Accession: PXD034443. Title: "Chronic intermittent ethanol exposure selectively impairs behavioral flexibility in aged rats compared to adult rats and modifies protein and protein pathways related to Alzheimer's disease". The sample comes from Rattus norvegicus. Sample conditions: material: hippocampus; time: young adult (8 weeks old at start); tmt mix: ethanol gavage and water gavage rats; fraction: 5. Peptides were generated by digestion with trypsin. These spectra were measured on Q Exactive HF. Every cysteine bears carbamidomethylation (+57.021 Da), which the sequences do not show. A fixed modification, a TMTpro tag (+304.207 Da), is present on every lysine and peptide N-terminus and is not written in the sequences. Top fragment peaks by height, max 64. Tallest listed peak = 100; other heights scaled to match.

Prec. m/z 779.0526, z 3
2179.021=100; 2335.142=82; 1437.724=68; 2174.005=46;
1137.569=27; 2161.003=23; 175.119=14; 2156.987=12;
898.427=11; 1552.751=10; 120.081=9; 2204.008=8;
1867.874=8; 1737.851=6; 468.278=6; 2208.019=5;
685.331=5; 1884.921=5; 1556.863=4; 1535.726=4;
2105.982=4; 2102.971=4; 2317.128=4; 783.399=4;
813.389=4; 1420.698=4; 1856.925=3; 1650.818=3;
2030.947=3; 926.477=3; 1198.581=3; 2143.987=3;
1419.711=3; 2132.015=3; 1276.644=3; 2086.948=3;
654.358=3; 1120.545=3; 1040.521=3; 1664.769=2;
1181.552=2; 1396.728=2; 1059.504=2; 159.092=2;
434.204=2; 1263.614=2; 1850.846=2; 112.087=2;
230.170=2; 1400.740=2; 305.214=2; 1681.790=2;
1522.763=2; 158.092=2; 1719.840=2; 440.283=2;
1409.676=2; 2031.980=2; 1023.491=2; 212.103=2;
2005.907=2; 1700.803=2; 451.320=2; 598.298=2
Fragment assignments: Imm-R-17 = 112.087 | Imm-F = 120.081 | y1-17 = 158.092 | Imm-W = 159.092 | y1 = 175.119 | int. PN = 212.103 | tag ion = 305.214 | y3-17 = 434.204 | a1 = 440.283 | b1 = 468.278 | y4 = 598.298 | b2 = 654.358 | y5 = 685.331 | b3 = 783.399 | y6 = 813.389 | b4 = 898.427 | y7 = 926.477 | y8-17 = 1023.491 | y8 = 1040.521 | y9-17 = 1120.545 | y9 = 1137.569 | b7-17 = 1181.552 | b7 = 1198.581 | y10-17 = 1276.644 | b9 = 1409.676 | y12-18 = 1419.711 | y12-17 = 1420.698 | y12 = 1437.724 | b10 = 1522.763 | y13-17 = 1535.726 | y13 = 1552.751 | b11 = 1650.818 | y14-17 = 1664.769 | y14 = 1681.790 | b12-18 = 1719.840 | b12 = 1737.851 | y15-17 = 1850.846 | a13 = 1856.925 | y15 = 1867.874 | b13 = 1884.921 | b14 = 2031.980 | b15-17 = 2143.987 | p = 2335.142
Best hit: YWEDGSRPNLQSFFER, 0.99
Modified residues: only the fixed ones; Elemental formula: C100[13C]7H152N26[15N]2O31; Precursor mass error: +0.3 ppm; Bonds covered: 13 of 15; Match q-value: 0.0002; Source protein: Ganglioside-induced differentiation-associated protein 1-like 1 (Gdap1l1, B4F774); Species: Rattus norvegicus; Stretches of unproven order: G5-R7